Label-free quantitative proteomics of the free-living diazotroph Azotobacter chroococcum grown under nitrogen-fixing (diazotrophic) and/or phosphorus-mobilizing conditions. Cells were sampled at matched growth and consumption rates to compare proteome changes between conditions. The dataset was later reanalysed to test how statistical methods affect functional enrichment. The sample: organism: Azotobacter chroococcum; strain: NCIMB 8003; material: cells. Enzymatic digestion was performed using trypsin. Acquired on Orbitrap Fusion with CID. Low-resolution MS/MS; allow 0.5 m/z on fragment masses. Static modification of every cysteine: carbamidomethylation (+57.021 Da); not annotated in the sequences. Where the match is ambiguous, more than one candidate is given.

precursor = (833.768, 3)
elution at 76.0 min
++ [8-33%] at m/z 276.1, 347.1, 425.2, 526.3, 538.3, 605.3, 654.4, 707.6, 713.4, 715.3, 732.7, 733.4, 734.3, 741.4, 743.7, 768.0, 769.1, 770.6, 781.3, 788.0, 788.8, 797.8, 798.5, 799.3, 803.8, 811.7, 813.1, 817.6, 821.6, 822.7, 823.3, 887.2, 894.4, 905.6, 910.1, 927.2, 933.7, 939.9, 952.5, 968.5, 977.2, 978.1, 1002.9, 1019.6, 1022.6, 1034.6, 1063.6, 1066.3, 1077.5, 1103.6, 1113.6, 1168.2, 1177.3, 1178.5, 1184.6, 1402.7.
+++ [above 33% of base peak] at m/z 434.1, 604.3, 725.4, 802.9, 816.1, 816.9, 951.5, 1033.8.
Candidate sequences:
  QQNALVALIAQDSELATEGLSAEQ (prob. 90%)
PTMs: none | Theoretical neutral mass: 2498.2500 Da | Share of listed intensity explained: 46% | Backbone bonds with an ion: 13 of 23 | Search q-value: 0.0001 | Observed mass: 2498.282 Da | Order not fixed by the main ion series: Q1-V6, Q11-E14, A16-T17
What each peak is: 276.1 = y_2, 347.1 = y_3, 425.2 = b_4-NH3, 434.1 = y_4, 538.3 = b_5-NH3, 604.3 = y_6, 605.3 = y_6 iso1, 654.4 = b_6, 725.4 = b_7, 733.4 = y_7, 734.3 = y_7 iso1, 741.4 = b_14^2+, 797.8 = b_15^2+, 905.6 = y_9, 951.5 = b_9, 952.5 = b_9 iso1, 977.2 = b_19^2+, 1022.6 = b_10, 1033.8 = b_20^2+, 1077.5 = b_21^2+, 1103.6 = b_22-H2O^2+, 1168.2 = b_23-H2O^2+, 1177.3 = b_23^2+